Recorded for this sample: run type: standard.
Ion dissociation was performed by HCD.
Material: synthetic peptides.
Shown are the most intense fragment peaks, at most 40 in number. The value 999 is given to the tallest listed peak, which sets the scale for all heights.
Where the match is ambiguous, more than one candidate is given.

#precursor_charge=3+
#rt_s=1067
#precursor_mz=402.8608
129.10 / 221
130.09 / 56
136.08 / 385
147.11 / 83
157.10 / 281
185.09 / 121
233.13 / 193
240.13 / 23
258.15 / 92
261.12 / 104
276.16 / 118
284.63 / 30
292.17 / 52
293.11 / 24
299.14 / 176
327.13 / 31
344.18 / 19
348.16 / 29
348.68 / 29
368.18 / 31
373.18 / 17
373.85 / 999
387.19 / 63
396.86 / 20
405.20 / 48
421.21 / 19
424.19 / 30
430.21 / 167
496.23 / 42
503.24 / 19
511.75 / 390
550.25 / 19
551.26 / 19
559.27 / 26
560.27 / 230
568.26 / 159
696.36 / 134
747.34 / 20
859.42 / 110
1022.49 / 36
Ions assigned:
mz,ion
147.11,y1 +K
276.16,y2 +E
405.20,y3 +E
568.26,y4 +Y
284.63,y4²⁺
696.36,y5 +K
348.68,y5²⁺
859.42,y6 +Y
430.21,y6²⁺
1022.49,y7 +Y
511.75,y7²⁺
560.27,y8²⁺ +P
373.85,y8³⁺
185.09,b2 +SP
348.16,b3 +Y
129.10,y1-H2O
130.09,y1-NH3
258.15,y2-H2O
387.19,y3-H2O
550.25,y4-H2O
421.21,y6-H2O²⁺
503.24,y7-NH3²⁺
551.26,y8-H2O²⁺
157.10,a2
396.86,parent-H2O³⁺
233.13,int. PY-CO
261.12,int. PY
292.17,int. YK
293.11,int. YE
299.14,int. YY-CO
327.13,int. YY
424.19,int. PYY
136.08,immonium Y
Best match: SPYYKYEEK
How sure: 99%
Chemical formula: C57H79N11O18
Intensity explained: 96%
Backbone bonds with an ion: 8 of 8
Order not fixed by the main ion series: none